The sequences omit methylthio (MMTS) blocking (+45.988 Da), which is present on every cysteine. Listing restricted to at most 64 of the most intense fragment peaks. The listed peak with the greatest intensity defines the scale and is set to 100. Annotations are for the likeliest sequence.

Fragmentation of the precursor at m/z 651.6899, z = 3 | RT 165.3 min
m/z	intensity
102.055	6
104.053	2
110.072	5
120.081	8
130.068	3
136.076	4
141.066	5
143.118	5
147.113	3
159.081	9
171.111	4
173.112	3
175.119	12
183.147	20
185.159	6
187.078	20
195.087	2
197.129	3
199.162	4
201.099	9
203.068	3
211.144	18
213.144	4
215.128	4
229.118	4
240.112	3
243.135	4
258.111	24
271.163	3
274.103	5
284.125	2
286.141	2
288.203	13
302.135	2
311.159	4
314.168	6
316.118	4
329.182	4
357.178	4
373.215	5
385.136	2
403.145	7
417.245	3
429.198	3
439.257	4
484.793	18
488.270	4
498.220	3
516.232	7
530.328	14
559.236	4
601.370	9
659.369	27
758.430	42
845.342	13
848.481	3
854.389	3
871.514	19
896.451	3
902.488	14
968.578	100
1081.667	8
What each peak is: y1+ (175.119) | y2+ (288.203) | y3+ (417.245) | y4+ (530.328) | y5+ (659.369) | y6+ (758.430) | y7+ (871.514) | y8+ (968.578) | y8++ (484.793) | y9+ (1081.667) | y15++ (848.481) | b3+ (258.111) | b4+ (357.178) | b6+ (559.236) | b9-H2O+ (854.389) | a4+ (329.182) | int. AV-CO (143.118) | int. AV (171.111) | int. LP-CO (183.147) | int. SD (203.068) | int. LP (211.144) | int. VE (229.118) | int. EL (243.135) | int. SDA (274.103) | int. VSD-H2O (284.125) | int. DAV (286.141) | int. VSD (302.135) | int. SDAE (403.145) | int. DAEL (429.198) | int. PLVE (439.257) | imm E (102.055)
Best hit: ADAVSDAELLPLVELELR (confidence 99%)
Modified residues: none
Cleavages seen: 12 of 17
Protein match: Elongation factor Tu, mitochondrial (TUFM, P84172)
Organism: Gallus gallus

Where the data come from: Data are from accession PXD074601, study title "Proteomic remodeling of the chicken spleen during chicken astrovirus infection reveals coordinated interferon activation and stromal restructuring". Taxonomy: Gallus gallus. Experimental condition: strain: specific-pathogen-free White Leghorn; material: spleen; time: 4 days post-infection. The proteins were cleaved with trypsin. Analysis was carried out on Q Exactive.